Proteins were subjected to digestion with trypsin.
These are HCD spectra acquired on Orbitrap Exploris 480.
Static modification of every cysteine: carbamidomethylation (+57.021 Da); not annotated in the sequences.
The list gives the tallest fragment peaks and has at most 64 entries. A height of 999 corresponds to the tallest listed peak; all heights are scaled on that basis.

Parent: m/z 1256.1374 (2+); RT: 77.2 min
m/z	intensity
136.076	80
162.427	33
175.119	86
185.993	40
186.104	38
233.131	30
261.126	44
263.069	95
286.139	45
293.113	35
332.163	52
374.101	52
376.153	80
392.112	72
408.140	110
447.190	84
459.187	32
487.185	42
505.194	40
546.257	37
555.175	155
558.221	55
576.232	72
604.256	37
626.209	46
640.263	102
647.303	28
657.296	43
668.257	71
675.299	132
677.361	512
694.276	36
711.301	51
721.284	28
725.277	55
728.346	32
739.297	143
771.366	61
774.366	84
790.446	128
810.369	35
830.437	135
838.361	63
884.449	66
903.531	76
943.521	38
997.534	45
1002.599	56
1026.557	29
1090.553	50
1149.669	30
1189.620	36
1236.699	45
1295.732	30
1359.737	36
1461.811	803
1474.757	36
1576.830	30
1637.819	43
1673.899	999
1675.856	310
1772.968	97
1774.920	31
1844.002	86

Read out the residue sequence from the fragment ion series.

Precursor record: m/z 1256.1374 | charge 2+ | neutral mass 2510.260 Da.

The y series is read from the C-terminus and starts from water plus a proton (19.018):
y1 175.119: +156.101 = R
y(n) 677.361: +502.242 = a stretch of undetermined residues
y(n) 790.446: +113.085 = L/I
y(n) 903.531: +113.085 = L/I
y(n) 1002.599: +99.068 = V
y(n) 1149.669: +147.070 = F
y(n) 1236.699: +87.030 = S
y(n) 1461.811: +225.112 = a gap that may be P + Q (this step gives no order)
y(n) 1576.830: +115.019 = D
y(n) 1673.899: +97.069 = P
y(n) 1772.968: +99.069 = V
y(n) 1844.002: +71.034 = A
Intact peptide (MH+) less the final y ion: 667.27 = a stretch of undetermined residues

b series from the N-terminal end, starting value H+ (1.007):
b2 293.113: +292.106 = a gap that may be E + Y (this step gives no order)
b3 408.140: +115.027 = D
b4 555.175: +147.035 = M(+15.99)
b5 668.257: +113.082 = L/I
b6 739.297: +71.040 = A
b7 838.361: +99.064 = V

From these steps alone: <gap 292.106>DM(+15.99)LAVPD<gap 225.112>SFVLL<gap 502.242>R. Leu and Ile weigh the same, so both are written L.

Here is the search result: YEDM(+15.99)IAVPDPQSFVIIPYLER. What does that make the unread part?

292.106: YE, 292.106 by calculation
225.112: PQ, 225.111 by calculation
502.242: PYLE, 502.243 by calculation
The whole peptide comes to 2510.240 Da, against 2510.260 measured.

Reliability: strong, 90%
Ion assignments: 136.076 is immonium Y; 175.119 is y1; 233.131 is internal M(+15.99)I-28; 261.126 is internal M(+15.99)I; 263.069 is internal DM(+15.99); 293.113 is b2; 332.163 is internal M(+15.99)IA; 374.101 is internal EDM(+15.99)-18; 376.153 is internal DM(+15.99)I; 392.112 is internal EDM(+15.99); 408.140 is b3; 447.190 is internal DM(+15.99)IA; 505.194 is internal EDM(+15.99)I; 555.175 is b4; 640.263 is a5; 668.257 is b5; 675.299 is b6-64; 677.361 is y5; 711.301 is a6; 721.284 is b6-18; 739.297 is b6; 774.366 is b7-64; 790.446 is y6; 810.369 is a7; 838.361 is b7; 903.531 is y7; 1002.599 is y8; 1149.669 is y9; 1236.699 is y10; 1461.811 is y12; 1576.830 is y13; 1673.899 is y14; 1772.968 is y15; 1844.002 is y16